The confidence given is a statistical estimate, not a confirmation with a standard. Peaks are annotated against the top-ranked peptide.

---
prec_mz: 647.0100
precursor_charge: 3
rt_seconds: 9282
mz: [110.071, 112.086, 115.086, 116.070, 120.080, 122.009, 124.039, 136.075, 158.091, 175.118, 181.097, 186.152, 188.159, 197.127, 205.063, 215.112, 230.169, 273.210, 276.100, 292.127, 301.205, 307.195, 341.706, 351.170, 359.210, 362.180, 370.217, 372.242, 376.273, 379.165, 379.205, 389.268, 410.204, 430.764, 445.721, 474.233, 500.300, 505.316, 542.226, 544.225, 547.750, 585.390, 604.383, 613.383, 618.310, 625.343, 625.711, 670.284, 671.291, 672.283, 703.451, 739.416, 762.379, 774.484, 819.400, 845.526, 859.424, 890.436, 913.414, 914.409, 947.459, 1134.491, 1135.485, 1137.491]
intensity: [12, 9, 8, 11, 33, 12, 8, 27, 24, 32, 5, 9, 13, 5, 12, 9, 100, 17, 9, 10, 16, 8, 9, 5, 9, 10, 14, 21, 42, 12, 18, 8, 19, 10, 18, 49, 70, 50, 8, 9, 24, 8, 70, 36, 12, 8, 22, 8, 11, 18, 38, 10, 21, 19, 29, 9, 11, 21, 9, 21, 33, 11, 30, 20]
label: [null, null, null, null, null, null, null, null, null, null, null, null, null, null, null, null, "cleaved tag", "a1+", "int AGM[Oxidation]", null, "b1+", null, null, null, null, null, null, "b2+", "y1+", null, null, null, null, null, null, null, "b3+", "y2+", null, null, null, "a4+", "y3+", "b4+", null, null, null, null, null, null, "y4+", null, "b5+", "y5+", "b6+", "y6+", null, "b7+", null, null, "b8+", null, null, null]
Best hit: [TMT6plex]-AAQLC[Methylthio]GAGM[Oxidation]AAVVEK[TMT6plex], confident, 99%
Theoretical neutral mass: 1938.0143 Da | Error: -3.1 ppm | Matched intensity: 48% | Precursor neutral mass: 1938.008 Da | Order not fixed by the main ion series: none

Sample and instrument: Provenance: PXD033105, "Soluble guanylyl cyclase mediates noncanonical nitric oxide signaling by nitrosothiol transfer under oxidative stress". The study's record names Mus musculus and Rattus norvegicus. The digestion used trypsin. Note that the instrument was Q Exactive HF.